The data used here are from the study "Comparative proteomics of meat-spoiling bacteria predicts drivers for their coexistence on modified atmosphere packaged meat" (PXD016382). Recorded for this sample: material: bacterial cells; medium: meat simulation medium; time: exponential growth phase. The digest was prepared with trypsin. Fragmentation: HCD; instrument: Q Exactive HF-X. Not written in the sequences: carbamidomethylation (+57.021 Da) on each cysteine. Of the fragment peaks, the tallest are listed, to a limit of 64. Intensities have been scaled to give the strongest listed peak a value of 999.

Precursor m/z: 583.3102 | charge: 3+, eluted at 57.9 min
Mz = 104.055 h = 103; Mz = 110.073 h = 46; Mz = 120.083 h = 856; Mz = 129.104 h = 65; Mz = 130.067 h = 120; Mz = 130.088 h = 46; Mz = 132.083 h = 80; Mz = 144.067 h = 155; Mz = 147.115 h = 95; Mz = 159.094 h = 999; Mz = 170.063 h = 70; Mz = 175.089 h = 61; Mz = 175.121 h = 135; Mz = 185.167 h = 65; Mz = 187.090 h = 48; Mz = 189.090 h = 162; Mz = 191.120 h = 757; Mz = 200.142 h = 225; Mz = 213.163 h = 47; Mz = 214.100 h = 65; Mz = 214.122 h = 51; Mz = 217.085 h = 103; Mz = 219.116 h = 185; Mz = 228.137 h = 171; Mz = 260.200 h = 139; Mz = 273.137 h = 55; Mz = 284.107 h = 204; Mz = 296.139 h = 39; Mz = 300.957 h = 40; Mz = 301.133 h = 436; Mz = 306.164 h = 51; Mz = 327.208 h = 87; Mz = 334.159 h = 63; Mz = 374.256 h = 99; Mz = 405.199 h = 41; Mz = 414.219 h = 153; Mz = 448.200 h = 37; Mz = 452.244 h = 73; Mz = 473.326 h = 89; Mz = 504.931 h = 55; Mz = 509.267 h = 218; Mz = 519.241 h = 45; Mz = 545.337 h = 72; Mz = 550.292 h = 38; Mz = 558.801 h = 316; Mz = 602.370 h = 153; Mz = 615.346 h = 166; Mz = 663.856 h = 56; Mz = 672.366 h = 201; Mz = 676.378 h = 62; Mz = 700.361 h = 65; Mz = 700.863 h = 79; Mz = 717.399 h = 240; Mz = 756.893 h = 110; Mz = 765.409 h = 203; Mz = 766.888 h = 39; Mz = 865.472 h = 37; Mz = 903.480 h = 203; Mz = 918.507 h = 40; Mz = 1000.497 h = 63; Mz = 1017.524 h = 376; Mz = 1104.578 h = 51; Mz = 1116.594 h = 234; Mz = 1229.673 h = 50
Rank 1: AFWNIVNWDEVAKR
Conf.: almost certain, 99%
Calculated monoisotopic mass: 1746.8842 Da
Error: +14.0 ppm
Intensity explained: 77%
Cleavages seen: 11 of 13
Stretches of unproven order: A1-F2, A12-K13
Peaks accounted for: 175.121 y1, 374.256 y3, 473.326 y4, 602.370 y5, 717.399 y6, 903.480 y7, 452.244 y7(2+), 1017.524 y8, 509.267 y8(2+), 1116.594 y9, 558.801 y9(2+), 1229.673 y10, 615.346 y10(2+), 672.366 y11(2+), 765.409 y12(2+), 219.116 b2, 405.199 b3, 519.241 b4, 1000.497 y8-NH3, 550.292 y9-NH3(2+), 663.856 y11-NH3(2+), 756.893 y12-NH3(2+), 191.120 a2, 185.167 int IV-CO, 200.142 int AK, 213.163 int IV, 214.122 int VN, 228.137 int NI, 273.137 int WN-CO, 301.133 int WN, 306.164 int FW-CO, 327.208 int NIV, 334.159 int FW, 414.219 int WNI, 120.083 Imm-F, 159.094 Imm-W